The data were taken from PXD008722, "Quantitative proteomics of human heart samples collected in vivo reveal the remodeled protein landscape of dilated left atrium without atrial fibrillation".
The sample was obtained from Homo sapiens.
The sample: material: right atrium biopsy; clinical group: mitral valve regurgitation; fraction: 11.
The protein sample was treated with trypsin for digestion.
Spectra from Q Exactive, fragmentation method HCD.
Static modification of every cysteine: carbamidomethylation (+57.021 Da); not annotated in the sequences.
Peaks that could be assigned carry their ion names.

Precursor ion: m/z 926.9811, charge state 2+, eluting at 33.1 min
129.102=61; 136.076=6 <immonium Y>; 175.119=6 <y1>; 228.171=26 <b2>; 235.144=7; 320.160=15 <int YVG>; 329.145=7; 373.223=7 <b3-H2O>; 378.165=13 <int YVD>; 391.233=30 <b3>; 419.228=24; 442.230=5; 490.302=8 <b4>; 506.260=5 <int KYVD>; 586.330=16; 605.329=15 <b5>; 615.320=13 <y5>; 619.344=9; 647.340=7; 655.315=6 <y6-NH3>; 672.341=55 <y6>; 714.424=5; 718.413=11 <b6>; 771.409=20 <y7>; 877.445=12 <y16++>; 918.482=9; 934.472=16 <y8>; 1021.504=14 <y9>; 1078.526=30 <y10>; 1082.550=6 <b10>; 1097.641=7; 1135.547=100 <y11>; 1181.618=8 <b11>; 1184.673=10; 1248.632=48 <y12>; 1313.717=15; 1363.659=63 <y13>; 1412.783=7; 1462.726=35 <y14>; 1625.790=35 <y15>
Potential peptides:
  VKYVDLGGSYVGPTQNR [99%]
Chemical formula: C82H129N23O26
Error: -0.1 ppm
Matched intensity: 76%
Cleavages seen: 13 of 16
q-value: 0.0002
Source protein: Amine oxidase [flavin-containing] B (MAOB, P27338)
Location: 51-67
Organism: Homo sapiens
Residues the ladder does not order: P13-N16